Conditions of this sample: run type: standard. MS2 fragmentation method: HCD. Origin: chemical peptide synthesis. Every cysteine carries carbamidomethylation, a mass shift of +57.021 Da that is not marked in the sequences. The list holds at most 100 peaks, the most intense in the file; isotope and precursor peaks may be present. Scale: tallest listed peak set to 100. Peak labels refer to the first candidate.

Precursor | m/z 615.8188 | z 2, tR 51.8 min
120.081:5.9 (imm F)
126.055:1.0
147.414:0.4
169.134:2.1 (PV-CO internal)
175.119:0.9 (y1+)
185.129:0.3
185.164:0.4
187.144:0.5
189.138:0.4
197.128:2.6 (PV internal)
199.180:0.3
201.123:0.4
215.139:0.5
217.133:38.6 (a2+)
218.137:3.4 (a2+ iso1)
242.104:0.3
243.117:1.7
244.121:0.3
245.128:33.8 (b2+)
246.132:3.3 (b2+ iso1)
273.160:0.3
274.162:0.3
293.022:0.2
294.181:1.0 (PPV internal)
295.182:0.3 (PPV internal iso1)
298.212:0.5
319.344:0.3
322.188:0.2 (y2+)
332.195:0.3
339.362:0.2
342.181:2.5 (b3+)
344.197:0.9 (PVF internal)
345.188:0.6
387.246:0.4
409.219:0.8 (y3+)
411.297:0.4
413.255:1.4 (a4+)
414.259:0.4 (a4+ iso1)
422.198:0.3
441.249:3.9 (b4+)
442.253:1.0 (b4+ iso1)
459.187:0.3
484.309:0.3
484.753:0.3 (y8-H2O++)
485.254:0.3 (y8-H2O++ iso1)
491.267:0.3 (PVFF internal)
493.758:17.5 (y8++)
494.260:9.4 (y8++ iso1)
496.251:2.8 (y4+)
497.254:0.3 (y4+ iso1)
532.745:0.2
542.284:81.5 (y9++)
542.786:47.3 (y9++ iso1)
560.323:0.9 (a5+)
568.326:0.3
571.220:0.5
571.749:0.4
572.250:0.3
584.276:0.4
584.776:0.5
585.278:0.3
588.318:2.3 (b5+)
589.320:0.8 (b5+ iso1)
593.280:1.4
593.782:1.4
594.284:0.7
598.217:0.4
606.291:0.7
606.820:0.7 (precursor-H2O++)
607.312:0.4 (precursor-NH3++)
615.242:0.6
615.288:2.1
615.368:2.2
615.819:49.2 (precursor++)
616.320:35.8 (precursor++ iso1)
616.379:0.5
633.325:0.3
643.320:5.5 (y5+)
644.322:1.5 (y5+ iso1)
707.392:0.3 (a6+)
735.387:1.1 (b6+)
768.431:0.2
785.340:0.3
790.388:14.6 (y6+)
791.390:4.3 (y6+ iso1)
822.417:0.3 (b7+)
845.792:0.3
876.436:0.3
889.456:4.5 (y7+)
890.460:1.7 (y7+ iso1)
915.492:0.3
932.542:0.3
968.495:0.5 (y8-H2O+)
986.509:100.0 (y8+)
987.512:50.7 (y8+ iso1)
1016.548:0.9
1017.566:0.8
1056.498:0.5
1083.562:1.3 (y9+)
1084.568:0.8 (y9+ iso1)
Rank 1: FPPVFFSSFR
P(correct): 99%
Precursor mass error: -0.2 ppm
Share of listed intensity explained: 95%
Bonds covered: 9 of 9
Neutral mass: 1229.623 Da
Stretches of unproven order: none